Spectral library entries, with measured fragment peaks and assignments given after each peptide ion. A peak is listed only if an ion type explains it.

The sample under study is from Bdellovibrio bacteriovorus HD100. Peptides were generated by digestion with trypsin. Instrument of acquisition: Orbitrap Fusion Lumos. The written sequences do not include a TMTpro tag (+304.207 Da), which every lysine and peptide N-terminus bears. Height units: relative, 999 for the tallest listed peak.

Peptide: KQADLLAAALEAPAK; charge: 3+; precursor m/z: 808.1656
(305.215,54) tag ion;(310.208,121) y3++;(314.171,25) int ALE;(369.262,19) b1++;(433.290,34) b2++;(451.320,334) y1;(468.810,44) b3++;(522.357,145) y2;(526.322,619) b4++;(582.864,493) b5++;
(619.409,999) y3;(639.407,575) b6++;(674.925,788) b7++;(690.448,289) y4;(710.444,760) b8++;(737.519,44) b1;(745.962,593) b9++;(746.463,693) b9++ isotope;(802.503,106) b10++;(803.007,145) b10++ isotope;
(819.488,213) y5;(867.025,137) b11++;(902.545,25) b12++;(932.575,94) y6;(936.608,19) b3;(1003.605,90) y7;(1051.636,46) b4;(1074.648,49) y8;(1145.681,41) y9;(1164.721,38) b5;
(1258.759,29) y10;(1259.757,38) y10 isotope;(1277.805,63) b6;(1348.842,33) b7;(1419.888,30) b8;(1490.918,31) b9
Confidence: 99%

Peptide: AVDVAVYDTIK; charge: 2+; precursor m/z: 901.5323
(305.215,183) tag ion;(348.257,112) a1;(376.252,374) b1;(451.320,842) y1;(475.320,273) b2;(564.405,215) y2;(590.347,999) b3;(665.452,541) y3;(689.414,475) b4;(760.452,763) b5;
(780.476,208) y4;(831.528,52) a6;(859.522,577) b6;(892.525,71) prec-H2O++;(893.015,50) prec-NH3++;(943.543,434) y5;(1022.587,179) b7;(1042.606,228) y6;(1113.645,269) y7;(1137.610,418) b8;
(1212.716,170) y8;(1220.646,51) b9-H2O;(1238.661,143) b9;(1327.736,104) y9;(1333.733,98) b10-H2O;(1351.749,46) b10;(1426.801,79) y10
Confidence: 99%